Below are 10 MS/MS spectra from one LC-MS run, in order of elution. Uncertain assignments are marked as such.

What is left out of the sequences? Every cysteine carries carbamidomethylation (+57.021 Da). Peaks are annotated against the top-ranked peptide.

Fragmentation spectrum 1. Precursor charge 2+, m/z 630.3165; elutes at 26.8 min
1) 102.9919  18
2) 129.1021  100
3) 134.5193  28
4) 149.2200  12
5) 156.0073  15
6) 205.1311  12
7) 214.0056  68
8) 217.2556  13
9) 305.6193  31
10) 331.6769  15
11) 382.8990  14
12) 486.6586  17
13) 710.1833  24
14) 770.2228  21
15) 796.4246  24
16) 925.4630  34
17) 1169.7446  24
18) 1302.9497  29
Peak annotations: 129.1021 is y1-H2O, 796.4246 is y6, 925.4630 is y7
Interpretation: YK[Acetyl]ETYEKQK picked at isotope +1
Assignment confidence: fair
Measured neutral mass: 1258.618 Da (M+1 peak)

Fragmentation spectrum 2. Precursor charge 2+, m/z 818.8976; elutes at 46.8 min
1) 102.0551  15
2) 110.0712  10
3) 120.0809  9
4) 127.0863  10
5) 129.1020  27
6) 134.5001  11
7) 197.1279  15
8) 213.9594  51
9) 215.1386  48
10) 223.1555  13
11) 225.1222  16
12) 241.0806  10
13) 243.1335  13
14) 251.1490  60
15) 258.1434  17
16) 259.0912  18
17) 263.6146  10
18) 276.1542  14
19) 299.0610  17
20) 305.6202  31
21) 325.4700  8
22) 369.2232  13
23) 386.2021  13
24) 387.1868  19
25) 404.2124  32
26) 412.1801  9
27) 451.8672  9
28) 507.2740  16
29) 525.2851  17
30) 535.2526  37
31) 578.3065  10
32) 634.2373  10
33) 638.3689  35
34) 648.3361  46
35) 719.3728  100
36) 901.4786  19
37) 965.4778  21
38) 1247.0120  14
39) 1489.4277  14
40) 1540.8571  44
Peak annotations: 102.0551 is a1, 129.1020 is y1-H2O, 215.1386 is a2, 225.1222 is b2-H2O, 241.0806 is int EE-H2O, 243.1335 is b2, 258.1434 is y2-H2O, 259.0912 is int EE, 276.1542 is y2, 386.2021 is y3-H2O, 387.1868 is y3-NH3, 404.2124 is y3, 535.2526 is y4, 648.3361 is y5, 719.3728 is y6, 901.4786 is y8-CH4SO, 965.4778 is y8
Interpretation: ELEEK[Acetyl]M[Oxidation]VALMQEK picked at isotope +1
Assignment confidence: firm
Modified residues: acetylation on K5 and oxidation on M6
Formula: C69H118N16O25S2
Measured neutral mass: 1635.781 Da (M+1 peak)

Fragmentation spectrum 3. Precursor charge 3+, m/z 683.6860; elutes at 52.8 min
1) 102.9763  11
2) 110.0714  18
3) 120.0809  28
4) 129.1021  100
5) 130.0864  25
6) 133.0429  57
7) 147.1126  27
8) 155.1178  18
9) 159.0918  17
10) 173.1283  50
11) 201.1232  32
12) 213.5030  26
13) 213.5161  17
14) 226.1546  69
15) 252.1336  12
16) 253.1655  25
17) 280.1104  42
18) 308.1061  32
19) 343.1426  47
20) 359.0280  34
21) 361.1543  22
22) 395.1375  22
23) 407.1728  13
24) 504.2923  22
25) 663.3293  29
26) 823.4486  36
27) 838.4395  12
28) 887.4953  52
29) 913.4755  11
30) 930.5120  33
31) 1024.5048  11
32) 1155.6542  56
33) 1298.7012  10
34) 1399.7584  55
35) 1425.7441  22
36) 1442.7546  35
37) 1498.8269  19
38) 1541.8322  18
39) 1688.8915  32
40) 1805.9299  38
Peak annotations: 120.0809 is immonium F, 129.1021 is y1-H2O, 130.0864 is y1-NH3, 133.0429 is immonium C(cam), 147.1126 is y1, 159.0918 is immonium W, 173.1283 is a2, 201.1232 is b2, 343.1426 is b3-H2O, 361.1543 is b3, 395.1375 is int SCF, 407.1728 is int CFV, 504.2923 is y3, 913.4755 is y7-NH3, 930.5120 is y7, 1155.6542 is y9, 1425.7441 is y12-NH3, 1442.7546 is y12, 1541.8322 is y13, 1688.8915 is y14
Interpretation: LSCFVTGEPKPETVWK[Carbamyl]K
Assignment confidence: good
Modified residues: carbamylation on K16
Formula: C93H145N23O27S
Protein's organism: Mus musculus
Measured neutral mass: 2048.036 Da

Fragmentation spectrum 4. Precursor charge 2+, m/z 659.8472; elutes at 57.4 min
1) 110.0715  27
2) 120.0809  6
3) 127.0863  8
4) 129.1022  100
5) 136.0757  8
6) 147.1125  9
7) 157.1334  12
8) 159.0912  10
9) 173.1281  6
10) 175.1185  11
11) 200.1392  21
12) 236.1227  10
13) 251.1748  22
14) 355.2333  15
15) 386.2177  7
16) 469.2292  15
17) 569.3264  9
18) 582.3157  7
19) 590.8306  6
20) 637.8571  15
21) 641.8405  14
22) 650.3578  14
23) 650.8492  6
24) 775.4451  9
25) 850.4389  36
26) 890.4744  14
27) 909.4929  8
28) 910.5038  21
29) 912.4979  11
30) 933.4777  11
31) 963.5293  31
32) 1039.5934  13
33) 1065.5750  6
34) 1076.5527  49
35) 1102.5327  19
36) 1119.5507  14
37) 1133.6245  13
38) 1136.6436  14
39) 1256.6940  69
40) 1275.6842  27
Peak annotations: 129.1022 is y1-H2O, 147.1125 is y1, 159.0912 is immonium W, 200.1392 is b2, 386.2177 is b3, 933.4777 is y7, 1102.5327 is y8-NH3, 1119.5507 is y8
Interpretation: AKWDSWNK[Carbamyl]LK
Assignment confidence: speculative
Measured neutral mass: 1317.680 Da

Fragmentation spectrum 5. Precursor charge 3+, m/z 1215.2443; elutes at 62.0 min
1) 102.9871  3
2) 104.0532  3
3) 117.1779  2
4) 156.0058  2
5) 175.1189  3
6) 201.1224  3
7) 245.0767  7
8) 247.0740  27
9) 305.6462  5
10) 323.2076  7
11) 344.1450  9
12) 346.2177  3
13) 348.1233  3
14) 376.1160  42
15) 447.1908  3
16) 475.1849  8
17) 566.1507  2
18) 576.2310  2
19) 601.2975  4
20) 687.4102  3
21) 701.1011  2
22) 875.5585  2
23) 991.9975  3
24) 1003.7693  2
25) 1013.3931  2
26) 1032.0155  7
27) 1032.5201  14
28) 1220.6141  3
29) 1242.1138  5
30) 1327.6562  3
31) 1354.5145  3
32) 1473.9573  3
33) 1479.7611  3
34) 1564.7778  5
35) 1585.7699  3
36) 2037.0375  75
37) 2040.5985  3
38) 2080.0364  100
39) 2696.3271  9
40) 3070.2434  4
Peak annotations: 104.0532 is immonium M, 175.1189 is y1, 201.1224 is int VT, 245.0767 is int DE, 247.0740 is b2, 323.2076 is int PPK, 344.1450 is int DEV, 346.2177 is y2, 348.1233 is a3, 376.1160 is b3, 447.1908 is a4, 475.1849 is b4, 576.2310 is b5, 601.2975 is int PPKYD, 687.4102 is y5, 991.9975 is y17++, 1032.0155 is y18-NH3++, 1032.5201 is y18-NH3++ isotope, 1479.7611 is y13, 2080.0364 is y18, 2696.3271 is y23
Interpretation: MDEVTADSVTLSWEPPKYDGGSSINNYIVEK[Carbamyl]R
Assignment confidence: tentative
Measured neutral mass: 3642.711 Da

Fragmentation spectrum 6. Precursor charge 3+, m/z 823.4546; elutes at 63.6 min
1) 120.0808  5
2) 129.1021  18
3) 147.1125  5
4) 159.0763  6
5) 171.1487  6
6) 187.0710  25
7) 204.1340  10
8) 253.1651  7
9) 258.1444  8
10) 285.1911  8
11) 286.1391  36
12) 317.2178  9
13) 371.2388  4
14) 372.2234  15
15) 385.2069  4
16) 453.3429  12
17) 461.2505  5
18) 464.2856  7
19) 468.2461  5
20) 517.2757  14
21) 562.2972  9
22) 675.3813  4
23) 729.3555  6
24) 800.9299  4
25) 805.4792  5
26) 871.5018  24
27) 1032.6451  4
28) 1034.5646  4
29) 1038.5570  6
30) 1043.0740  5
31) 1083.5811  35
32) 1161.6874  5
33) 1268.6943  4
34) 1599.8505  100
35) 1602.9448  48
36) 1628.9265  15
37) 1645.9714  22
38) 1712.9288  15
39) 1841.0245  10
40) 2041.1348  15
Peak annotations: 120.0808 is immonium F, 129.1021 is y1-H2O, 147.1125 is y1, 159.0763 is a2, 187.0710 is b2, 258.1444 is a3, 286.1391 is b3, 385.2069 is b4, 461.2505 is y3, 517.2757 is int PFSGK, 562.2972 is y4, 675.3813 is y5, 871.5018 is y7, 1083.5811 is y9, 1268.6943 is y11, 1599.8505 is y14, 1712.9288 is y15
Interpretation: GEVVSIK[Acetyl]IPFSGKPDPVITWQK picked at isotope +1
Assignment confidence: firm
Modified residues: acetylation on K7
Formula: C116H183N27O32
Protein's organism: Mus musculus
Measured neutral mass: 2467.342 Da (M+1 peak)

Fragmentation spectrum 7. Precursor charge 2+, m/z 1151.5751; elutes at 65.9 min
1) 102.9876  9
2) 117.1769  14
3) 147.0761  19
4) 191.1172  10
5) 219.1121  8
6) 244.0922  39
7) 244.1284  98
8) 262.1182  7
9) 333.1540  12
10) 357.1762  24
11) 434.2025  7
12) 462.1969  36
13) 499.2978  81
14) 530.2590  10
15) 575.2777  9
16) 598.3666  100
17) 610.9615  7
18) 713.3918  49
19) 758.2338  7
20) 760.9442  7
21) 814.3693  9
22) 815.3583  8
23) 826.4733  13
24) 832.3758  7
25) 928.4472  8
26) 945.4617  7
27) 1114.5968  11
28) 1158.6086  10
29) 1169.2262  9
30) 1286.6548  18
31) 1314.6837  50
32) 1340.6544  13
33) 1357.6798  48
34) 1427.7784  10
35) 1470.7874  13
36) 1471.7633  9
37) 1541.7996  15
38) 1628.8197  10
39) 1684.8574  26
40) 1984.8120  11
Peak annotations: 147.0761 is y1, 191.1172 is a2, 219.1121 is b2, 244.0922 is int NE, 244.1284 is y2, 262.1182 is int FN, 333.1540 is b3, 357.1762 is int NEL, 434.2025 is a4, 462.1969 is b4, 499.2978 is y4, 575.2777 is b5, 598.3666 is y5, 713.3918 is y6, 814.3693 is b8-H2O, 815.3583 is b8-NH3, 826.4733 is y7, 832.3758 is b8, 928.4472 is b9-NH3, 945.4617 is b9, 1286.6548 is y10, 1340.6544 is y11-NH3, 1357.6798 is y11, 1470.7874 is y12, 1541.7996 is y13
Interpretation: AFNELGEALAECK[Carbamyl]LDVRVPQ
Assignment confidence: fair
Measured neutral mass: 2301.136 Da

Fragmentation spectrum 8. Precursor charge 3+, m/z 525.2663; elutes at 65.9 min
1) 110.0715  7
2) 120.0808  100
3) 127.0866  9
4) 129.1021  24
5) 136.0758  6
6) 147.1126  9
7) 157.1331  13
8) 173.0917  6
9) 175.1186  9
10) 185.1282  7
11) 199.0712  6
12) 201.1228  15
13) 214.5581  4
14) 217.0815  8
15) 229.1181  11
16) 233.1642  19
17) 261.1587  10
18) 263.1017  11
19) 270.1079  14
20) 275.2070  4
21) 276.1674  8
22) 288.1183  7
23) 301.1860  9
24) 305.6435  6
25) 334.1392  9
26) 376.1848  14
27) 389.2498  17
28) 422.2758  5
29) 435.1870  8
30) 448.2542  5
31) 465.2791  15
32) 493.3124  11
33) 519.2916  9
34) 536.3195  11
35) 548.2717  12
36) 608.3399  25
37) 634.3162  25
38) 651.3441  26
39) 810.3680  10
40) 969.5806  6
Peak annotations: 120.0808 is immonium F, 129.1021 is y1-H2O, 147.1126 is y1, 173.0917 is int TA, 199.0712 is int DT-H2O, 201.1228 is int LD-CO, 217.0815 is int DT, 229.1181 is int LD, 233.1642 is a2, 261.1587 is b2, 263.1017 is int FD, 270.1079 is int DTA-H2O, 288.1183 is int DTA, 301.1860 is y2-NH3, 334.1392 is int AFD, 376.1848 is b3, 435.1870 is int DTAF, 448.2542 is y3-NH3, 465.2791 is y3, 519.2916 is y4-NH3, 536.3195 is y4, 548.2717 is b5, 634.3162 is y5-NH3, 651.3441 is y5, 810.3680 is b7
Interpretation: FLDTAFDLDAFK[Carbamyl]K
Assignment confidence: good
Modified residues: carbamylation on K12
Formula: C74H108N16O22
Protein's organism: Mus musculus
Measured neutral mass: 1572.777 Da

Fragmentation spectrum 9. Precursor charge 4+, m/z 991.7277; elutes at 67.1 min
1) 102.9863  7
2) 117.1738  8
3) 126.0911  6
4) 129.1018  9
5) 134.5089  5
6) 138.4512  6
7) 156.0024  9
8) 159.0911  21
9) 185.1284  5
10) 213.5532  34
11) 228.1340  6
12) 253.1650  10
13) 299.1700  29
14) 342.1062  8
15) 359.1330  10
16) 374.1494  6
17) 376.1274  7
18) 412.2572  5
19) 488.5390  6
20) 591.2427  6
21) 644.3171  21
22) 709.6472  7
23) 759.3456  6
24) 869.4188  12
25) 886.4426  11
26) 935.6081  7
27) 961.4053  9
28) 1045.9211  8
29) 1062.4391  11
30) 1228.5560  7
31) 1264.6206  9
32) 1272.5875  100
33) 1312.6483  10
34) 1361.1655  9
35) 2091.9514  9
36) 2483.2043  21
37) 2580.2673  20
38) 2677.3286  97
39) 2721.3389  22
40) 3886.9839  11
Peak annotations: 126.0911 is immonium K(ac)-NH3, 129.1018 is y1-H2O, 159.0911 is immonium W, 185.1284 is b2, 299.1700 is b3, 359.1330 is int WGD, 374.1494 is int CNV, 376.1274 is int TCN, 412.2572 is b4, 644.3171 is y5, 759.3456 is y6, 869.4188 is b8-NH3, 886.4426 is b8, 961.4053 is y8, 1062.4391 is y9, 1272.5875 is y11
Interpretation: ALNLTCNVWGDPPPEVSWLKNEK[Acetyl]PLTSDDHCSLK picked at isotope +1
Assignment confidence: tentative
Next best: ALNLTCNVWGDPPPEVSWLK[Acetyl]NEKPLTSDDHCSLK picked at isotope +1 - speculative; ALNLTCNVWGDPPPEVSWLK[Acetyl]N[Deamidated]EKPLTSDDHCSLK - speculative
Protein's organism: Mus musculus
Measured neutral mass: 3962.882 Da (M+1 peak)

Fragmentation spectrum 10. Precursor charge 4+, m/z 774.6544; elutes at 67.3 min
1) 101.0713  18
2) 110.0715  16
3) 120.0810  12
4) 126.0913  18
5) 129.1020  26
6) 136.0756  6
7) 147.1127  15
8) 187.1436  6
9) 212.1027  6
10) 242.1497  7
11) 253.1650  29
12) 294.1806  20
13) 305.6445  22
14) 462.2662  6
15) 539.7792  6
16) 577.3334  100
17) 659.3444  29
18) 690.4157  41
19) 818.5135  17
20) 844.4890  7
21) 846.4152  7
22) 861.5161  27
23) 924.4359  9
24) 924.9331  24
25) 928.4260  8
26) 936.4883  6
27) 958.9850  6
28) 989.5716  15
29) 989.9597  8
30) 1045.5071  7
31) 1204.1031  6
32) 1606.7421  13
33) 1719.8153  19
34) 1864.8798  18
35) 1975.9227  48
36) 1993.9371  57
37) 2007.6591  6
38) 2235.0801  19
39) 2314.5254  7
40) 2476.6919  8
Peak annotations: 101.0713 is a1, 110.0715 is immonium H, 120.0810 is immonium F, 126.0913 is immonium K(ac)-NH3, 129.1020 is y1-H2O, 147.1127 is y1, 212.1027 is b2-H2O, 242.1497 is int QL, 294.1806 is y2, 462.2662 is y4-H2O, 577.3334 is y5, 690.4157 is y6, 924.4359 is b16-H2O++, 924.9331 is b16-NH3++, 1045.5071 is b18-NH3++, 1719.8153 is b15-NH3, 1975.9227 is b17-H2O, 1993.9371 is b17, 2235.0801 is b19
Interpretation: QTMQVDEHARPQTTLEQLQK[Acetyl]LPSVFK picked at isotope +1
Assignment confidence: tentative
Measured neutral mass: 3094.588 Da (M+1 peak)

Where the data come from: Material from Mus musculus was analysed. Muscle protein reduced (DTT), alkylated (IAA), trypsin-digested; acetyl-lysine peptides enriched with PTMScan immunoaffinity beads, C18 cleanup; one-hour gradient on Q Exactive HF, technical duplicates. Conditions of this sample: genotype: PABPN1 knockdown (shRNA); extract: acetyl-lysine peptide enrichment. Proteins were subjected to digestion with trypsin.